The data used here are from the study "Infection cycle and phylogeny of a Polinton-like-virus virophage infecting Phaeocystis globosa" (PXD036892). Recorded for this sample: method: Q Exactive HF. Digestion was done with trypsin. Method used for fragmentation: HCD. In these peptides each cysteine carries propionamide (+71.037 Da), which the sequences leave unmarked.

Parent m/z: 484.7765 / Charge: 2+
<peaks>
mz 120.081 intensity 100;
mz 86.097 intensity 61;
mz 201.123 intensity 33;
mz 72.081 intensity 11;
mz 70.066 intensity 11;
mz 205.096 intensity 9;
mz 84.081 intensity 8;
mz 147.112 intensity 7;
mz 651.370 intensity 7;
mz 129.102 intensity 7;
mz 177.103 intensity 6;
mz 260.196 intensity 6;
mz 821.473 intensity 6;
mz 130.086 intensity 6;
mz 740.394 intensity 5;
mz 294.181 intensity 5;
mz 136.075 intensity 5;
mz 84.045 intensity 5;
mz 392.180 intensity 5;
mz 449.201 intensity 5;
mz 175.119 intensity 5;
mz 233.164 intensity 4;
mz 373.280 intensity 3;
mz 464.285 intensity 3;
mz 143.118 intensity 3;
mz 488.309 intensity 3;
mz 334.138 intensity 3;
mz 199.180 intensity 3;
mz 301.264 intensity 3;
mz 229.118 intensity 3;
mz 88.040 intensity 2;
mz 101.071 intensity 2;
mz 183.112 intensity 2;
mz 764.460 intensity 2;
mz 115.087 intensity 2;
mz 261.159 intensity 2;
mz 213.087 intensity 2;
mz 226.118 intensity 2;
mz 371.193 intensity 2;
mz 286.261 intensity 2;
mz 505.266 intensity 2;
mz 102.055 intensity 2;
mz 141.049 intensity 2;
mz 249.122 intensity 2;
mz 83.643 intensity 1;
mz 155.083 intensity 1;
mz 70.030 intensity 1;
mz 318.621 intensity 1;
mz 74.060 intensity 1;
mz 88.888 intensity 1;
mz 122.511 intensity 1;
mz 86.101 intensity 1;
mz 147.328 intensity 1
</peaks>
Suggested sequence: FGLYDILK (confidence 99%)
Modifications: none
Formula: C48H73N9O12
Matched intensity: 75%
Bond coverage: 7 of 7
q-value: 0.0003
Residues the ladder does not order: none
Annotation: 84.081 imm K-NH3, 86.097 imm L/I, 88.040 imm D, 120.081 imm F, 129.102 y1-H2O, 130.086 y1-NH3, 136.075 imm Y, 147.112 y1, 177.103 a2, 201.123 int DI-CO, 205.096 b2, 229.118 int DI, 260.196 y2, 373.280 y3, 392.180 int LYD, 449.201 int GLYD, 488.309 y4, 505.266 int LYDI, 651.370 y5, 764.460 y6, 821.473 y7